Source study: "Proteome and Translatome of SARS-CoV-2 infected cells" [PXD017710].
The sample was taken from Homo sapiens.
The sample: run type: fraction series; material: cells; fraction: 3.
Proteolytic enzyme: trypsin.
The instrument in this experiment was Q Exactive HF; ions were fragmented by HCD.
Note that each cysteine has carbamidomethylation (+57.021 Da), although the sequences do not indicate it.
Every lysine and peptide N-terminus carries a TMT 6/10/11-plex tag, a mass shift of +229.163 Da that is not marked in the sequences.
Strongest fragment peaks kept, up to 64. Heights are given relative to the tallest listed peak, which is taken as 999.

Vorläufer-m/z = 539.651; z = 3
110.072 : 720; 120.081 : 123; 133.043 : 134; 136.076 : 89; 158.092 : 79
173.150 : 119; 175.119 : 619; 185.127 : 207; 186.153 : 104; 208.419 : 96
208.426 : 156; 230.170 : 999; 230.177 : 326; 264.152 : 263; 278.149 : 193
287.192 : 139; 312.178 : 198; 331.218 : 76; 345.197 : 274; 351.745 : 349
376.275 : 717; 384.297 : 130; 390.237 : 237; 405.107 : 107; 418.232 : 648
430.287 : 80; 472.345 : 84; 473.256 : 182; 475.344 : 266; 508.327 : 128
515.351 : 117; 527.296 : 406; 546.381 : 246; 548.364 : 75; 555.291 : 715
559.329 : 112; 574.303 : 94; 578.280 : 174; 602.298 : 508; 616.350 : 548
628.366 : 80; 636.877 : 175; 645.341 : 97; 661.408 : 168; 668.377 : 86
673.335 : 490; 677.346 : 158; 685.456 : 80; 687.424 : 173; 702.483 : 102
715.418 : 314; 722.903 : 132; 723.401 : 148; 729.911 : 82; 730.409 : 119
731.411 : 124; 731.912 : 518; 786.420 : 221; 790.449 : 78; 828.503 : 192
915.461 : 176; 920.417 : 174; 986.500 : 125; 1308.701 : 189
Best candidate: DQEALEAVKR
Confidence: confident, 99%
Other candidates: none in contention
Mods: only the fixed ones; Chemical formula: C64[13C]8H123N17[15N]2O22; Calculated monoisotopic mass: 1615.9299 Da; Explained intensity: 33%; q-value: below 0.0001; Source protein: Structural maintenance of chromosomes protein 2 (SMC2, O95347); Protein's organism: Homo sapiens; Precursor neutral mass: 1615.931 Da
Peak labels: 175.119 = y1, 702.483 = y4, 351.745 = y4++, 508.327 = y7++, 636.877 = y9++, 345.197 = b1, 473.256 = b2, 602.298 = b3, 673.335 = b4, 786.420 = b5, 915.461 = b6, 986.500 = b7, 158.092 = y1-NH3, 515.351 = y2-NH3, 685.456 = y4-NH3, 628.366 = y9-NH3++, 574.303 = a3, 645.341 = a4, 230.170 = tag ion